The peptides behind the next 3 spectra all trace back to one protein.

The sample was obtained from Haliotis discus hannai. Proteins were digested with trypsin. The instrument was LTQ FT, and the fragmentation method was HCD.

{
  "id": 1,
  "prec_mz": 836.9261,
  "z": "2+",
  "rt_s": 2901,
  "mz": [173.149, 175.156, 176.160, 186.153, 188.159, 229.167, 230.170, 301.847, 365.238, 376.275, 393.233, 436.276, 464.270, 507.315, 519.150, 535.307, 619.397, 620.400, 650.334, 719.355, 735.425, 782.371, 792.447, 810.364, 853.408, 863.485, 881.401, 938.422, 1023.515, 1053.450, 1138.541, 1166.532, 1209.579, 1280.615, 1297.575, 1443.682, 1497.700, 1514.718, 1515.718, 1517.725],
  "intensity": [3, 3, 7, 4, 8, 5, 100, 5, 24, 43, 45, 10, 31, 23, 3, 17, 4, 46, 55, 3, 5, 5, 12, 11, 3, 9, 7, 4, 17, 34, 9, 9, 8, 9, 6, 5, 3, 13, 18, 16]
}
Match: (tmt)-YAADC(cam)AGDLMK(tmt), probability 99%
Interpreted peaks: 230.17 -> cleaved tag; 650.33 -> b4; 620.40 -> y3; 393.23 -> b1; 376.28 -> y1; 1053.45 -> b8; 464.27 -> b2; 365.24 -> a1; 507.32 -> y2; 1023.52 -> y7; 535.31 -> b3; 792.45 -> y5; 810.36 -> b5; 436.28 -> a2; 1166.53 -> b9; 1138.54 -> y8; 1280.62 -> y10; 863.49 -> y6; 1209.58 -> y9; 881.40 -> b6; 1297.58 -> b10; 782.37 -> a5; 735.43 -> y4; 938.42 -> b7; 853.41 -> a6

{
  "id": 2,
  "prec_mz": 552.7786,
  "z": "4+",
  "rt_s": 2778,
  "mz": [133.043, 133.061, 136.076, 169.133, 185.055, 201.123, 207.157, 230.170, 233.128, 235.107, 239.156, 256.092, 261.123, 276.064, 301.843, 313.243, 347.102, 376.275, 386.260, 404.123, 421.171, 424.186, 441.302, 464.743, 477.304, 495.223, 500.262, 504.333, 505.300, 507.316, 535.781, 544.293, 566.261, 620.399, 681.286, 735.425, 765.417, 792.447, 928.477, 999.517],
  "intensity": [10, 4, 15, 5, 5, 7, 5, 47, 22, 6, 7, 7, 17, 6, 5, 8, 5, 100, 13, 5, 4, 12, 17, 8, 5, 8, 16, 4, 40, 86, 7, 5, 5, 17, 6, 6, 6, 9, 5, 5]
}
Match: M(ox)K(tmt)PYYAADC(cam)AGDLMK(tmt), probability 98%
Interpreted peaks: 376.28 -> y1; 507.32 -> y2; 230.17 -> cleaved tag; 505.30 -> b2; 233.13 -> int. PY-CO; 620.40 -> y3; 261.12 -> int. PY; 441.30 -> b2-CH4SO; 500.26 -> b6++; 136.08 -> imm Y; 424.19 -> int. PYY; 133.04 -> imm C(cam); 792.45 -> y5; 495.22 -> int. PYYA; 464.74 -> b5++; 535.78 -> b7++; 765.42 -> b4; 681.29 -> int. PYYAAD; 735.43 -> y4; 235.11 -> int. YA; 276.06 -> int. DC(cam); 477.30 -> a2; 404.12 -> int. DC(cam)AG; 928.48 -> b5; 347.10 -> int. ADC(cam); 566.26 -> int. PYYAA; 999.52 -> b6; 421.17 -> int. YAAD

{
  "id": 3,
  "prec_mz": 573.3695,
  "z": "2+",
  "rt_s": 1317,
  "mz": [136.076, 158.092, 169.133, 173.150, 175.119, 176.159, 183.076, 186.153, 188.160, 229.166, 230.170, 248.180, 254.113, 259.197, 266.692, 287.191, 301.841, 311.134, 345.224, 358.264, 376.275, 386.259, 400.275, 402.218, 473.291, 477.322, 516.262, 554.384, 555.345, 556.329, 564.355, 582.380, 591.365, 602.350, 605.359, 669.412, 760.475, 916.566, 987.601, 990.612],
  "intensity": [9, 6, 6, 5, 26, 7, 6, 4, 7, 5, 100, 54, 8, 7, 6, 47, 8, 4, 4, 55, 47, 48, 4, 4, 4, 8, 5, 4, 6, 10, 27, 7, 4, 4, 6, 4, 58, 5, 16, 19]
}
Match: (tmt)-GVPVSTK(tmt), probability 95%
Interpreted peaks: 230.17 -> cleaved tag; 760.48 -> y5; 358.26 -> a2; 386.26 -> b2; 376.28 -> y1; 287.19 -> b1; 564.36 -> y3; 477.32 -> y2; 582.38 -> b4; 259.20 -> a1; 554.38 -> a4; 669.41 -> b5

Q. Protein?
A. Hemocyanin type 1 (A0A7R6RYX0).